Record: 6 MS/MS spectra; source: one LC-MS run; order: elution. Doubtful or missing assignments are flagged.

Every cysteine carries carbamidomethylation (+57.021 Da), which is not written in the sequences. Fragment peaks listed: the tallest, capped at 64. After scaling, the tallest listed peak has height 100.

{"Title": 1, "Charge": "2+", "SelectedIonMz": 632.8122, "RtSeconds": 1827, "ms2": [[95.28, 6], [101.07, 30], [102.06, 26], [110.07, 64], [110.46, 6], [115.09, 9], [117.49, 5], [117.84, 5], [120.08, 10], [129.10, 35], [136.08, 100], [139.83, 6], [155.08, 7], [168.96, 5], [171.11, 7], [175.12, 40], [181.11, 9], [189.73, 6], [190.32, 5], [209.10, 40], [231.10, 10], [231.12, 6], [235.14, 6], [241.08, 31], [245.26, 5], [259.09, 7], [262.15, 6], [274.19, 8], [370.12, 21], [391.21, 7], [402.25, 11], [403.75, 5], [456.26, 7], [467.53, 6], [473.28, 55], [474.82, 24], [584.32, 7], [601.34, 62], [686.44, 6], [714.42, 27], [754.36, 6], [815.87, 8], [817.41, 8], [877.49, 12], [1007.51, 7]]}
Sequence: EEEYLQAQVR (very high, 99%)
Mods: none
Calculated mass: 1263.6095 Da
Matched intensity: 58%
Protein's organism: Mus musculus
Peak assignments:
136.08,Imm-Y
601.34,y5
473.28,y4
175.12,y1
241.08,b2-H2O
101.07,Imm-Q
714.42,y6
102.06,a1
370.12,b3-H2O
877.49,y7
402.25,y3
231.10,a2
274.19,y2
584.32,y5-NH3
259.09,b2
456.26,y4-NH3

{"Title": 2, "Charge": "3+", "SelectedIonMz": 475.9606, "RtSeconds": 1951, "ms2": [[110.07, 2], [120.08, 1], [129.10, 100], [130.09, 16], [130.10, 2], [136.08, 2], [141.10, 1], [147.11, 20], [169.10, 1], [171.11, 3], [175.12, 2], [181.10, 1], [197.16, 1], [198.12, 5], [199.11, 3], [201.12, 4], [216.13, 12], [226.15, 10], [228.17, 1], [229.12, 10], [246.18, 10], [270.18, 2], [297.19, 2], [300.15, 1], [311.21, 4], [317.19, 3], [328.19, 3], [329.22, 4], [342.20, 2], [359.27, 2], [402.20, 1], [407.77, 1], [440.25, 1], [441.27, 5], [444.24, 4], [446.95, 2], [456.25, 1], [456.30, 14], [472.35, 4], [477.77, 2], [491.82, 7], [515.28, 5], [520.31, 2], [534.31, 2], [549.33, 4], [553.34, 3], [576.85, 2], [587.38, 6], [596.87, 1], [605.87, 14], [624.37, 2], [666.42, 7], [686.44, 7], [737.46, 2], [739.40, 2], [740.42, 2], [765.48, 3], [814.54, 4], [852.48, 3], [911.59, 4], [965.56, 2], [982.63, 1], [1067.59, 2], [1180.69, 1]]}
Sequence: SKLDAPKVDLLVK (very high, 99%)
Mods: none
Calculated mass: 1424.8603 Da
Matched intensity: 87%
Protein's organism: Mus musculus
Peak assignments:
129.10,y1-H2O
147.11,y1
130.09,y1-NH3
605.87,y11^2
456.30,y8^2
216.13,b2
226.15,int(PK)
229.12,int(LD)
246.18,y2
686.44,y6
666.42,int(PKVDLL)
491.82,y9^2
587.38,y5
515.28,b5
198.12,b2-H2O
441.27,int(VDLL)
549.33,y10^2
472.35,y4
911.59,y8
329.22,b3
201.12,int(LD-CO)
311.21,b3-H2O
814.54,y7
444.24,b4
328.19,int(VDL)
199.11,b2-NH3
446.95,y12^3
534.31,b10^2
342.20,int(DLL)
477.77,b9^2
359.27,y3
297.19,int(APK)
740.42,b7
228.17,y2-H2O
440.25,int(PKVD)
407.77,y7^2
596.87,y11-H2O^2
169.10,int(AP)
1180.69,b11
982.63,y9
141.10,int(AP-CO)
300.15,int(LDA)

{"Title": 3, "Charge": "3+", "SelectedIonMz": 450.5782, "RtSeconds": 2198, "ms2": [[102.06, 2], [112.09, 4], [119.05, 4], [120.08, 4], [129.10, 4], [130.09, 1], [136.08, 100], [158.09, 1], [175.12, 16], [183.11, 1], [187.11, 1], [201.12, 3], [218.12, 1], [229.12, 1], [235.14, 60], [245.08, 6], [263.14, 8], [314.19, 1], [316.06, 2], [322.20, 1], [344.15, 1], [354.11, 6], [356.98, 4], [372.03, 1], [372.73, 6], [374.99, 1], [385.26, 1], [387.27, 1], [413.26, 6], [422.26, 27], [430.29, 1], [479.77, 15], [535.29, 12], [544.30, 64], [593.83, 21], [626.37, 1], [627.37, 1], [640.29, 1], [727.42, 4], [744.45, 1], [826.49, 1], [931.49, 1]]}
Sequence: YVEDVTNVVRR (very high, 99%)
Mods: none
Calculated mass: 1348.7099 Da
Matched intensity: 91%
Protein's organism: Mus musculus
Peak assignments:
136.08,Imm-Y
544.30,y9^2
235.14,a2
422.26,y7^2
593.83,y10^2
175.12,y1
479.77,y8^2
535.29,y9-H2O^2
263.14,b2
413.26,y3-NH3
245.08,int(ED)
372.73,y6^2
112.09,Imm-R-NH3
727.42,y6-NH3
201.12,int(VT)
102.06,Imm-E
744.45,y6
626.37,y5-NH3
158.09,y1-NH3
322.20,y5^2
229.12,int(VE)
826.49,y7-NH3
314.19,y2-NH3
183.11,int(VT-H2O)
430.29,y3
344.15,int(VED)

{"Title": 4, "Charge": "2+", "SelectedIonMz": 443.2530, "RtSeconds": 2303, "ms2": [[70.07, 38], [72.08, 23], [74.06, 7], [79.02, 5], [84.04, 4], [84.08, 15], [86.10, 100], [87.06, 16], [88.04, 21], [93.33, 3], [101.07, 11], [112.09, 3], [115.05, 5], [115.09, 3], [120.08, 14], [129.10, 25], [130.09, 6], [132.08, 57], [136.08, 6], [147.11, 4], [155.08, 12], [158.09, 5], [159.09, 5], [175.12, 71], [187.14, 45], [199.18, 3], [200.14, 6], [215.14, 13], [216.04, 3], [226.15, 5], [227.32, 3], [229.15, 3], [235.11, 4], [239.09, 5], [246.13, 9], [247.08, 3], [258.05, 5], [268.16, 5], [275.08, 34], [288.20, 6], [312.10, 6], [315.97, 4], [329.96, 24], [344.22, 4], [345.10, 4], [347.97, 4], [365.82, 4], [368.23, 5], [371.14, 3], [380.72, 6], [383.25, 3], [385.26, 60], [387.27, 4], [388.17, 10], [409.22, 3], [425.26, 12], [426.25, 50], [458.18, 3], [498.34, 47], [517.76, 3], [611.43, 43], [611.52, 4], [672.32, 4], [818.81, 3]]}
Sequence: NCLLPLR (very high, 98%)
Mods: only the fixed ones
Calculated mass: 884.4902 Da
Matched intensity: 49%
Protein's organism: Mus musculus
Peak assignments:
86.10,Imm-L/I
175.12,y1
385.26,y3
498.34,y4
611.43,y5
70.07,Imm-P
275.08,b2
87.06,a1
388.17,b3
288.20,y2
258.05,b2-NH3
368.23,y3-NH3
158.09,y1-NH3
371.14,b3-NH3
112.09,Imm-R-NH3
247.08,a2

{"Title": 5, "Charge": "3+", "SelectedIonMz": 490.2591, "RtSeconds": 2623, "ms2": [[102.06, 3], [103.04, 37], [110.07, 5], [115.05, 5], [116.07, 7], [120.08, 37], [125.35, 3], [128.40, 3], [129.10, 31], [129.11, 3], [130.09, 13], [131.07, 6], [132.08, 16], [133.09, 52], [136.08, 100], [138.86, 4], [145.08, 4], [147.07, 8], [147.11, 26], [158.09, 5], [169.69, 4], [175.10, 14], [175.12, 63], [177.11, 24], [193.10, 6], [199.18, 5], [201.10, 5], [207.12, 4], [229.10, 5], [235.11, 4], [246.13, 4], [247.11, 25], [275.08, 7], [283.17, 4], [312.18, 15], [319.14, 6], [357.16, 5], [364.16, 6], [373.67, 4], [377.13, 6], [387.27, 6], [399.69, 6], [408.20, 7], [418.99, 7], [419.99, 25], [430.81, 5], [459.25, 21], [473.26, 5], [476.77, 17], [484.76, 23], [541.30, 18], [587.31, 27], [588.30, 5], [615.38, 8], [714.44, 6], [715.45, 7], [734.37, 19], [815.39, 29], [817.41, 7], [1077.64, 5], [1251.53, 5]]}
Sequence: not identified

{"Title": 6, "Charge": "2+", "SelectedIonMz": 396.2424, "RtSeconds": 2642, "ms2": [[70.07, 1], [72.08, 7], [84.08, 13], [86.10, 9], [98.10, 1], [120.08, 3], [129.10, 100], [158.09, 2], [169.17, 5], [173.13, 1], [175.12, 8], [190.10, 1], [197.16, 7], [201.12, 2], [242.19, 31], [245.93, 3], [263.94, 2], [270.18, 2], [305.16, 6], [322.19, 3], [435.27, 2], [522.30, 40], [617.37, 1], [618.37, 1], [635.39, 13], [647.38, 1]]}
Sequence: VAVSLFR (low, 60%); alternatively anything else (low, 40%)
Peak assignments:
522.30,y4
242.19,a3
86.10,Imm-L/I
175.12,y1
72.08,Imm-V
305.16,y2-NH3
120.08,Imm-F
322.19,y2
201.12,int(SL)
435.27,y3
158.09,y1-NH3
270.18,b3
173.13,int(SL-CO)

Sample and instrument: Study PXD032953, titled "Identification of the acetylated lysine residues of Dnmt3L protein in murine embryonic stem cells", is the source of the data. Sampled organism(s): Mus musculus. FLAG-Dnmt3L immunoprecipitation from mouse ES cells; SDS-PAGE band near 50 kDa excised, reduced, alkylated, trypsin/LysC in-gel digest; nano-LC C18 200 min gradient; Q Exactive Plus DDA top 20, HCD. enzyme=trypsin.